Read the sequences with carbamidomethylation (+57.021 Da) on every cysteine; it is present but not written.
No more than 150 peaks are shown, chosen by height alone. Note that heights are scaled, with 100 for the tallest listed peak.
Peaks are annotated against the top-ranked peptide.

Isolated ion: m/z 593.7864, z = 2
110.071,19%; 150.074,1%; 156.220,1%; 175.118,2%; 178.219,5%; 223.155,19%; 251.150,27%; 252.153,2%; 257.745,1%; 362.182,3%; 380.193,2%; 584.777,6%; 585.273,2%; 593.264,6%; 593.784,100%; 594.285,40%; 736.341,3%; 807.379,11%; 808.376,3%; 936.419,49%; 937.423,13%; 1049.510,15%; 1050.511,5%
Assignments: 175.12: y1; 736.34: y6; 807.38: y7; 936.42: y8; 1049.51: y9; 251.15: b2; 380.19: b3; 362.18: b3-H2O; 223.16: a2; 584.78: p-H2O^2; 593.78: p^2; 110.07: Imm-H; 252.15: b2+i; 585.27: p-H2O^2+i; 594.29: p^2+i; 808.38: y7+i; 937.42: y8+i; 1050.51: y9+i
Top hit: HLEACSSVQR (high, 99%)
Molecular formula: C47H79N17O17S | Calculated mass: 1185.5561 Da | Mass error: +1.8 ppm | Share of listed intensity explained: 96% | Bond coverage: 5 of 9 | Observed mass: 1185.558 Da

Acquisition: Sample conditions: run type: standard; material: synthetic tryptic peptide pool. Fragmentation by HCD; spectra measured on Orbitrap Fusion ETD. These are synthetic peptides, not a digest.